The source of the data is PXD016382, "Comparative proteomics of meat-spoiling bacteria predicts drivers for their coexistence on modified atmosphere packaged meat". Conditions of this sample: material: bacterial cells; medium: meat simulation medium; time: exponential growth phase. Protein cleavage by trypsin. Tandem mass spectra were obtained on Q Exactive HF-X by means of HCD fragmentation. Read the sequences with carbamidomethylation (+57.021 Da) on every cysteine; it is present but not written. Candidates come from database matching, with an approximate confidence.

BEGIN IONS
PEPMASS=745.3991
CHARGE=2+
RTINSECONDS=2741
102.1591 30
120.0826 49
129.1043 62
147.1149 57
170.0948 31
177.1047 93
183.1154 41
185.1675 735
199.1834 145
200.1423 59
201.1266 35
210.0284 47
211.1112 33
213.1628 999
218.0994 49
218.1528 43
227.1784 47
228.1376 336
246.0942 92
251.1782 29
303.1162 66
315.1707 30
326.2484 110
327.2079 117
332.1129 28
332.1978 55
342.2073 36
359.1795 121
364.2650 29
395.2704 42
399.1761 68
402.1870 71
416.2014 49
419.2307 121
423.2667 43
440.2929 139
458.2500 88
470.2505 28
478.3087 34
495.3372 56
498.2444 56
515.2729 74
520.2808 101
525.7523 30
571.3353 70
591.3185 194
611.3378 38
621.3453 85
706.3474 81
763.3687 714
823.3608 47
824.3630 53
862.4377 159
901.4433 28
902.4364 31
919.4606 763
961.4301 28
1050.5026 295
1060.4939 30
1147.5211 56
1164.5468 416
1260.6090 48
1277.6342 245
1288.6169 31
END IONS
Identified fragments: 147.1149 is y1, 218.1528 is y2, 332.1978 is y3, 419.2307 is y4, 520.2808 is y5, 591.3185 is y6, 706.3474 is y7, 763.3687 is y8, 862.4377 is y9, 919.4606 is y10, 1050.5026 is y11, 525.7523 is y11++, 1164.5468 is y12, 1277.6342 is y13, 213.1628 is b2, 326.2484 is b3, 440.2929 is b4, 571.3353 is b5, 129.1043 is y1-H2O, 200.1423 is y2-H2O, 201.1266 is y2-NH3, 315.1707 is y3-NH3, 901.4433 is y10-H2O, 902.4364 is y10-NH3, 1147.5211 is y12-NH3, 1260.6090 is y13-NH3, 423.2667 is b4-NH3, 185.1675 is a2, 218.0994 is internal NM-CO, 228.1376 is internal IN, 246.0942 is internal NM, 303.1162 is internal NMG, 327.2079 is internal VIN, 359.1795 is internal INM, 402.1870 is internal NMGV, 416.2014 is internal INMG, 458.2500 is internal VINM
Candidate: IVINMGVGDATSNAK
Confidence: very high
Could also be: none
Mods: none | Formula: C62H108N18O22S | Calculated mass: 1488.7606 Da | Mass error: +15.4 ppm | Explained intensity: 84% | Protein match: Large ribosomal subunit protein uL5 (rplE, A0A1D2KUG4) | Residues: 34-48